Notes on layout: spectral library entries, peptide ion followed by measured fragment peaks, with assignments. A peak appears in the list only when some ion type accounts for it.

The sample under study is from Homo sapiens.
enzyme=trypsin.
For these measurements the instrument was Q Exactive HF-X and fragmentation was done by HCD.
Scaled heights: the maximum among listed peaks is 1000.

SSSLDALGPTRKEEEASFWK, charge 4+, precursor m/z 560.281
  157.061	157 b2-18
  159.076	92 int AS
  159.091	293 imm W
  173.128	801 int SL-28
  175.071	465 b2
  183.112	77 int SL-18
  187.071	127 int DA
  201.123	354 int SL
  229.118	154 int LD
  244.092	183 b3-18
  298.138	63 int SLD-18
  300.155	145 int LDA
  316.150	228 int SLD
  333.191	212 y2
  369.175	62 int KEE-18
  387.187	181 int KEE
  503.250	86 y12^3
  522.258	98 y13^3
  567.289	61 y4
  568.271	135 y9-18^2
  583.632	93 y15^3
  621.979	198 y16^3
  638.320	72 y5
  659.668	114 y17^3
  688.683	127 y18^3
  754.378	315 y12^2
  782.889	1000 y13^2
  839.432	375 y14^2
  874.947	217 y15^2
  875.447	260 y15^2+i
  932.464	516 y16^2
Confidence in the match: 99%

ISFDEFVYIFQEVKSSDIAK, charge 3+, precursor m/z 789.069
  173.129	1000 a2
  201.123	850 b2
  207.111	284 int SF-28
  218.149	477 y2
  235.106	338 int SF
  245.075	342 int DE
  263.102	260 int FD
  330.179	236 b3-18
  350.134	214 int SFD
  392.144	633 int FDE
  410.203	199 int FVY
  463.215	225 b4
  620.322	378 y6
  626.337	337 y11^2
  682.872	213 y12^2
  748.416	396 y7
  764.401	645 y13^2
  813.936	536 y14^2
  847.475	310 y8
  887.456	242 y15^2
  976.522	296 y9
  1009.497	248 y17^2
  1083.034	335 y18^2
  1104.574	286 y10
  1126.561	201 y19^2
  1251.641	646 y11
  1527.794	383 y13
Confidence in the match: 98%

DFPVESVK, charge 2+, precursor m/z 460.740
  70.066	571 imm P
  72.081	423 imm V
  84.045	79 imm E-18
  84.081	179 imm K-17
  88.040	48 a1
  102.055	111 imm E
  120.081	485 imm F
  129.102	338 y1-18
  130.086	73 y1-17
  147.113	188 y1
  169.133	121 int PV-28
  197.128	94 int PV
  235.107	1000 a2
  263.101	78 b2
  326.170	67 int PVE
  329.692	544 y6^2
  333.212	62 y3
  413.203	80 int PVES
  561.324	113 y5
  658.378	401 y6
Confidence in the match: 90%

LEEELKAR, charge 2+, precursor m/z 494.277
  84.045	27 imm E-18
  84.081	260 imm K-17
  86.097	1000 imm L/I
  101.108	25 imm K
  102.055	62 imm E
  112.088	24 imm R-17
  175.119	196 y1
  215.139	293 a2
  242.187	26 int LK
  243.133	191 b2
  246.156	47 y2
  259.093	32 int EE
  364.208	79 y6-18^2
  372.181	28 b3
  373.214	53 y6^2
  374.252	57 y3
  428.729	91 y7-18^2
  437.736	81 y7^2
  487.336	71 y4
  616.378	78 y5
  745.420	238 y6
  874.462	78 y7
Confidence in the match: 99%